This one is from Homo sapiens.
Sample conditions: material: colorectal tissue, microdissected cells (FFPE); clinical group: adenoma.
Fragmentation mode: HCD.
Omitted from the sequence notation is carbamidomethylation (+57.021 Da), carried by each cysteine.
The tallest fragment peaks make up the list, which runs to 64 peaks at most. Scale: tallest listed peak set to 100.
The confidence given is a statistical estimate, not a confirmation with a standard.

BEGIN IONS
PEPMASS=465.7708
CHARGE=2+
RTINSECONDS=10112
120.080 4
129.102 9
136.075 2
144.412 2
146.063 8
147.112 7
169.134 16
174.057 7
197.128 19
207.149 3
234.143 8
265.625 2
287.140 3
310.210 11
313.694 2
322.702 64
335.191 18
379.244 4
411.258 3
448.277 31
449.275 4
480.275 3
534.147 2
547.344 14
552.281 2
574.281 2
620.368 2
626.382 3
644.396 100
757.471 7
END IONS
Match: (ac)-MIPVLTSK
Est. probability: 99%
Modified residues: acetylation on the N-terminus
Chemical formula: C42H75N9O12S
Theoretical neutral mass: 929.5256 Da
Mass error: +1.6 ppm
Bonds covered: 7 of 7
Precursor neutral mass: 929.527 Da
Order not fixed by the main ion series: none
Fragment matches:
m/z 129.102: y1-H2O
m/z 146.063: a1
m/z 147.112: y1
m/z 169.134: internal-PV-CO
m/z 174.057: b1
m/z 197.128: internal-PV
m/z 234.143: y2
m/z 287.140: b2
m/z 310.210: internal-IPV
m/z 313.694: y6-H2O++
m/z 322.702: y6++
m/z 335.191: y3
m/z 379.244: y7++
m/z 411.258: internal-PVLT
m/z 448.277: y4
m/z 547.344: y5
m/z 626.382: y6-H2O
m/z 644.396: y6
m/z 757.471: y7